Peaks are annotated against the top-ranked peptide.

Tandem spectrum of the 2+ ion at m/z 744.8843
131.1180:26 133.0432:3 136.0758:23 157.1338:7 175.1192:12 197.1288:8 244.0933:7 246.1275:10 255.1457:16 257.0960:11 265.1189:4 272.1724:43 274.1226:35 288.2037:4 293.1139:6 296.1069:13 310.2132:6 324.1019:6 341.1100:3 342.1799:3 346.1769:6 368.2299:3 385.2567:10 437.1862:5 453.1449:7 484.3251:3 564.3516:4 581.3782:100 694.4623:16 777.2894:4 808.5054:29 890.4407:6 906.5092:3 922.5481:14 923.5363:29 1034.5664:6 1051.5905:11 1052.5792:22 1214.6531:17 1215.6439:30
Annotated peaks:
- 175.1192: y1+ +R
- 272.1724: y2+ +P
- 385.2567: y3+ +I
- 484.3251: y4+ +V
- 581.3782: y5+ +P
- 694.4623: y6+ +I
- 808.5054: y7+ +N
- 923.5363: y8+ +N[Deamidated]
- 1052.5792: y9+ +E
- 1215.6439: y10+ +Y
- 274.1226: b2+ +LC[Carbamidomethyl]
- 437.1862: b3+ +Y
- 255.1457: y2-NH3+
- 368.2299: y3-NH3+
- 564.3516: y5-NH3+
- 906.5092: y8-NH3+
- 1034.5664: y9-H2O+
- 777.2894: b6-H2O+
- 246.1275: a2+
- 197.1288: PV internal
- 265.1189: YE-CO internal
- 293.1139: YE internal
- 296.1069: C[Carbamidomethyl]Y-CO internal
- 310.2132: IPV internal
- 324.1019: C[Carbamidomethyl]Y internal
- 453.1449: C[Carbamidomethyl]YE internal
- 133.0432: C(cam) immonium
- 136.0758: Y immonium
Peptide matches:
1) LC[Carbamidomethyl]YEN[Deamidated]NIPVIPR - 0.85
2) LC[Carbamidomethyl]YENNIPVIPR at M+1 - 0.10
Either deamidation, or the instrument picked a heavier isotope.
Error: +6.6 ppm | Share of listed intensity explained: 80% | Bonds covered: 10 of 11 | From protein: Putative glycolate oxidase, subunit GlcD (glcD, D5REL4) | Position in protein: 66-77 | Taxon: Fusobacterium nucleatum | Residues the ladder does not order: L1-C2

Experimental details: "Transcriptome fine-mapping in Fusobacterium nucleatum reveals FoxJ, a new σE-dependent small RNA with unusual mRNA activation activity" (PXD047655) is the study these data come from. The origin of the sample is Fusobacterium nucleatum subsp. nucleatum ATCC 23726. Conditions of this sample: strain: ATCC 23726; material: cells; genome: NZ_CP028109.1. Protease: trypsin. MS instrument: Orbitrap Fusion | fragmentation: HCD.